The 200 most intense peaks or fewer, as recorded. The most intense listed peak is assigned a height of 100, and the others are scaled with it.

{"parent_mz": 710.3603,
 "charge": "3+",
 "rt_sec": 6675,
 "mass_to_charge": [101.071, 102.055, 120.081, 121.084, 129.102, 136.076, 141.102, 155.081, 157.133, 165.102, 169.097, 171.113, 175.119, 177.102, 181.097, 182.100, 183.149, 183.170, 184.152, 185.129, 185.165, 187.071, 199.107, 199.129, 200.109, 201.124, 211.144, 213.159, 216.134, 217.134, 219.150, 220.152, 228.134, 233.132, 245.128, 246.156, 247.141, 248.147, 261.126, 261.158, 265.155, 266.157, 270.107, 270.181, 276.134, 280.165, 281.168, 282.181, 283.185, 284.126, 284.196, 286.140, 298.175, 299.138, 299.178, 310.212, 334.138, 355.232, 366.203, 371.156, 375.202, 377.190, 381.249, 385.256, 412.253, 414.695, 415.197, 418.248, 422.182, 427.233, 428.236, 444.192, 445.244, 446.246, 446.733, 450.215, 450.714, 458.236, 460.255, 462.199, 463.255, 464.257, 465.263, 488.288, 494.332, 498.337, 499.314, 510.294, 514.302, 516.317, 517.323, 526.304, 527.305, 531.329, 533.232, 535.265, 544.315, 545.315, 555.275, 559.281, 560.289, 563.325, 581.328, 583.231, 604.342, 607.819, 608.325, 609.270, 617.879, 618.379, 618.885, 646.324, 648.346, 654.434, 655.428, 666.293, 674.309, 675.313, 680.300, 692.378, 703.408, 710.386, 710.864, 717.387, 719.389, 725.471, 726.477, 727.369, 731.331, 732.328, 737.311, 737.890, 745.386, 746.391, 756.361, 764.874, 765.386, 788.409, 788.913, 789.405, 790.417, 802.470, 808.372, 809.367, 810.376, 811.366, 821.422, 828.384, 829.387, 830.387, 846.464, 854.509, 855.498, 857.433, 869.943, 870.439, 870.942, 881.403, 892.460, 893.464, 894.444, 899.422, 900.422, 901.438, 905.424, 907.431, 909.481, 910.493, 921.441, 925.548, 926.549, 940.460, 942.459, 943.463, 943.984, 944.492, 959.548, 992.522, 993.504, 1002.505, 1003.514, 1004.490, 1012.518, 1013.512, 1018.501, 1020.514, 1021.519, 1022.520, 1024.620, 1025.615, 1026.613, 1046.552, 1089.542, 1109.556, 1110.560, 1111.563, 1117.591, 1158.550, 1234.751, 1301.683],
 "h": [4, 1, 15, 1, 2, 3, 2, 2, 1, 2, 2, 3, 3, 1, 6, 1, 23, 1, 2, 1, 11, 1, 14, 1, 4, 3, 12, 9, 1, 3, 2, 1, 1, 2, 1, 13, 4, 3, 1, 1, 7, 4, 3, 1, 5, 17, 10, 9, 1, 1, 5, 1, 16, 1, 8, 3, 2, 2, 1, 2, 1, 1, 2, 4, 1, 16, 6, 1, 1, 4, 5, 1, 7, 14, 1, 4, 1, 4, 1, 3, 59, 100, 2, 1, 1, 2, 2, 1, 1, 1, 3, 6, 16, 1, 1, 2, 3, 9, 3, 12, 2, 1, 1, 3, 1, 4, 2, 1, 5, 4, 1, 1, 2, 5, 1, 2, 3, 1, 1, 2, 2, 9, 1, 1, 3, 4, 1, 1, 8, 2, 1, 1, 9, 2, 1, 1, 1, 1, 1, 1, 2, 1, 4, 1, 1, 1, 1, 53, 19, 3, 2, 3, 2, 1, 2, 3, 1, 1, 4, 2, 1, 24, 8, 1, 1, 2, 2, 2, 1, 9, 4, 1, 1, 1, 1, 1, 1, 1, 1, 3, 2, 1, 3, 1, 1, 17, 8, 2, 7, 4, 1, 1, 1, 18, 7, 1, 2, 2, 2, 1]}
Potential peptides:
1. LVAAGFGEFQPIAPGDTPDAR [99%]
Molecular formula: C96H145N25O30; Explained intensity: 36%; Cleavages seen: 16 of 20; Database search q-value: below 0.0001; Precursor neutral mass: 2128.059 Da; Residues the ladder does not order: L1-V2, F6-E8, P11-I12
Identified fragments: 175.119 = y1 | 246.156 = y2 | 181.097 = y3^2 | 458.236 = y4 | 559.281 = y5 | 674.309 = y6 | 731.331 = y7 | 828.384 = y8 | 414.695 = y8^2 | 899.422 = y9 | 450.215 = y9^2 | 1109.556 = y11 | 213.159 = b2 | 284.196 = b3 | 355.232 = b4 | 412.253 = b5 | 745.386 = b8 | 892.460 = b9 | 1020.514 = b10 | 1301.683 = b13 | 810.376 = y8-18 | 881.403 = y9-18 | 1002.505 = b10-18 | 185.165 = a2 | 717.387 = a8 | 992.522 = a10 | 270.107 = int. PGD | 276.134 = int. AGF | 284.126 = int. PDA | 334.138 = int. FGE | 371.156 = int. PGDT | 462.199 = int. GEFQ | 583.231 = int. PGDTPD | 101.071 = Q immonium | 102.055 = E immonium | 120.081 = F immonium | 121.084 = F immonium+i | 415.197 = y8^2+i | 450.714 = y9^2+i | 675.313 = y6+i | 732.328 = y7+i | 746.391 = b8+i | 829.387 = y8+i | 830.387 = y8+2i | 893.464 = b9+i | 900.422 = y9+i | 1003.514 = b10-18+i | 1021.519 = b10+i | 1022.520 = b10+2i | 1110.560 = y11+i | 1111.563 = y11+2i
Probably mixed in: LAPIVAEAGVIPLR, charge 2, m/z 709.94; its peaks: 185.129 = b2 | 282.181 = b3 | 385.256 = y3 | 494.332 = b5 | 498.337 = y4 | 654.434 = y6 | 725.471 = y7 | 854.509 = y8 | 925.548 = y9 | 1024.620 = y10 | 1234.751 = y12

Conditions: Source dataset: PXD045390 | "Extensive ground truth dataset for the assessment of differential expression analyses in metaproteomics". The digestion used trypsin. The fragmentation method was HCD, and the measurements were made on Orbitrap Exploris 480.